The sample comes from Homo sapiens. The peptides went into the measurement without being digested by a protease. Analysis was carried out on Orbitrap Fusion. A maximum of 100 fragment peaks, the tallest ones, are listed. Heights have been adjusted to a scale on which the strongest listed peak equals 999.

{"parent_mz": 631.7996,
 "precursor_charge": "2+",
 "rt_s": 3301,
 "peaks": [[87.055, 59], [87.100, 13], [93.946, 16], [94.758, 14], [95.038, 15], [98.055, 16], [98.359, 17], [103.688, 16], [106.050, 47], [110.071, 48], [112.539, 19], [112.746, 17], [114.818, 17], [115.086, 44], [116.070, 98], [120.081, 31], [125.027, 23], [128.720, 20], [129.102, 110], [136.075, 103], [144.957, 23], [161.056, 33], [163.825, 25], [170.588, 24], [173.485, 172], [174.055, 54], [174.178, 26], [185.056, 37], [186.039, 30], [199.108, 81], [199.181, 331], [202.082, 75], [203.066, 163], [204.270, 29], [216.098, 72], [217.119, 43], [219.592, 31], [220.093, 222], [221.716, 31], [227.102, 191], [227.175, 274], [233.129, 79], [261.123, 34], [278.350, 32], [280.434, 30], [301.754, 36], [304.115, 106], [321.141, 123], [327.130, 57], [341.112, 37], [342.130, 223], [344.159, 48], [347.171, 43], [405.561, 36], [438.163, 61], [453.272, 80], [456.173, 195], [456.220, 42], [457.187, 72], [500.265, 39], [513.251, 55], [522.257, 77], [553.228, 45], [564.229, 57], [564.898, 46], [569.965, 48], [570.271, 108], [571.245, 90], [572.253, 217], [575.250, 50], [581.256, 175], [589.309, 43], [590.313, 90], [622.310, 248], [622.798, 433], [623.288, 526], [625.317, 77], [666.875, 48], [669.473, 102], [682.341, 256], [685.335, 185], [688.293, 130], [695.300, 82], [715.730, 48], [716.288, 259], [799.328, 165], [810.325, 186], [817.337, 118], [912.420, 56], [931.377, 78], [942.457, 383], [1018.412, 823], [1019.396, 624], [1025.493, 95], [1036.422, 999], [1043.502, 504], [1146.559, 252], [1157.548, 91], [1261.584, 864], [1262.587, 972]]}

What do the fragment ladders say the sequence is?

Precursor (2+) at m/z 631.7996: neutral mass 1261.585 Da.

y ions in order from the C-terminus, measured from water plus a proton (19.018):
y1 106.050: +87.032 = S
y2 220.093: +114.043 = N
y3 321.141: +101.048 = T
y5 581.256: +260.115 = a gap that may be L/I + M(+15.99), or P + Y (this step gives no order)
y(n) 695.300: +114.044 = tentatively N, or G + G
y(n) 810.325: +115.025 = D
y(n) 1036.422: +226.097 = a gap that may be E + P (this step gives no order)
Remaining mass between the last y ion and MH+: 226.17 = tentatively L/I + L/I

b series | from N-terminus | start H+ (1.007):
b2 227.175: +226.168 = tentatively L/I + L/I
b4 453.272: +226.097 = a gap that may be E + P (this step gives no order)
b6 625.317: +172.045 = a gap that may be D + G (this step gives no order)
b7 682.341: +57.024 = G
b9 942.457: +260.116 = a gap that may be L/I + M(+15.99), or P + Y (this step gives no order)
b10 1043.502: +101.045 = T
b11 1157.548: +114.046 = N
Last b -> MH+ - H2O (whole peptide): 87.03 = S

b 625.317 plus y 695.300 differs from the neutral mass plus two protons by 57.02 = G

Combined: (226.168 Da)(226.097 Da)DGG(260.116 Da)TNS. These steps give only the mass of each gap.

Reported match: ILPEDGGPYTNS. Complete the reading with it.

Gap 226.168 -> IL (226.168)
Gap 226.097 -> PE (226.095)
Gap 260.116 -> PY (260.116)
Whole peptide: calculated 1261.583 Da, measured 1261.585.

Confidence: 0.99
Peaks accounted for:
immonium N 87.055
y1 106.050
immonium Y 136.075
int. PE-28 199.108
a2 199.181
y2-18 202.082
y2-17 203.066
int. TN 216.098
y2 220.093
int. PE 227.102
b2 227.175
int. PY-28 233.129
int. PY 261.123
y3-17 304.115
y3 321.141
int. DGGP 327.130
int. PED 342.130
b4 453.272
int. PEDGG 456.173
int. PEDGGP 553.228
y5-17 564.229
y5 581.256
precursor-18^2 622.798
precursor-17^2 623.288
b6 625.317
b7 682.341
y7 695.300
y8 810.325
b9 942.457
y10-18 1018.412
y10-17 1019.396
b10-18 1025.493
y10 1036.422
b10 1043.502
b11 1157.548
precursor 1262.587